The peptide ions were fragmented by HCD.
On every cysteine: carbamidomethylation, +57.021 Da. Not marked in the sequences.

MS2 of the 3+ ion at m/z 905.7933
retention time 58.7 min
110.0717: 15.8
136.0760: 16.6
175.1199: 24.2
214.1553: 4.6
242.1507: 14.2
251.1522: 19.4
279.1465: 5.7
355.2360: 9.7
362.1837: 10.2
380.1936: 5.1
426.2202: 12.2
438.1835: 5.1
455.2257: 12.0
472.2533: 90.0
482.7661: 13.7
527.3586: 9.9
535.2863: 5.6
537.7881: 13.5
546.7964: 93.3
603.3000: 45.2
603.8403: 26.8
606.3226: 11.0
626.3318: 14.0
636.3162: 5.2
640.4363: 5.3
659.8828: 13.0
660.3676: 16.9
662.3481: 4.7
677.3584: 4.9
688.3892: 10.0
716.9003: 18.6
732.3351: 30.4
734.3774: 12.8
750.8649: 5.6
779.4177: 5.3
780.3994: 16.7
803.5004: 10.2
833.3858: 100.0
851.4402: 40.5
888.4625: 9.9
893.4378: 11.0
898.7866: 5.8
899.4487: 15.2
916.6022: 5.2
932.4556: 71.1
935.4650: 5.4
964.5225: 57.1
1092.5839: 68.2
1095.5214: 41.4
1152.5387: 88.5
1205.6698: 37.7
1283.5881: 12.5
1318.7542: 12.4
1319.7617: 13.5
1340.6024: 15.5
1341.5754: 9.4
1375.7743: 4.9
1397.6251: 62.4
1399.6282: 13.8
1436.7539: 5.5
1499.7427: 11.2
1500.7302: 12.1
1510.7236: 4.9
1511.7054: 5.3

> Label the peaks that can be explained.
- Imm-H, 110.0717
- Imm-Y, 136.0760
- y_1, 175.1199
- internal IQ-CO, 214.1553
- internal IQ, 242.1507
- internal IQI, 355.2360
- b_9++, 426.2202
- y_4-NH3, 455.2257
- y_4, 472.2533
- b_10++, 482.7661
- b_11-H2O++, 537.7881
- b_11++, 546.7964
- y_5, 603.3000
- b_13++, 659.8828
- b_14++, 688.3892
- b_15++, 716.9003
- y_6, 732.3351
- b_8, 780.3994
- y_7, 833.3858
- b_9, 851.4402
- y_8, 932.4556
- b_10, 964.5225
- b_11, 1092.5839
- y_9, 1095.5214
- y_10, 1152.5387
- b_12, 1205.6698
- y_11, 1283.5881
- b_13, 1318.7542
- b_13 13C, 1319.7617
- y_12, 1340.6024
- b_14, 1375.7743
- y_13, 1397.6251

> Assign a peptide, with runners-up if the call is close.
AATAISHQAIQILGGMGYVTEMPAER (99%)

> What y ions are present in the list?
y1, y4, y5, y6, y7, y8, y9, y10, y11, y12 and y13.

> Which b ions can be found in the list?
b8, b9, b10, b11, b12, b13, b14 and b15.

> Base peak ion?
Peak at m/z 833.3858, assigned y_7: the last 7 residues (TEMPAER), charge 1+.

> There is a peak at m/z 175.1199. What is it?
It is y_1 at m/z 175.1199: the last residue (R), charge 1+.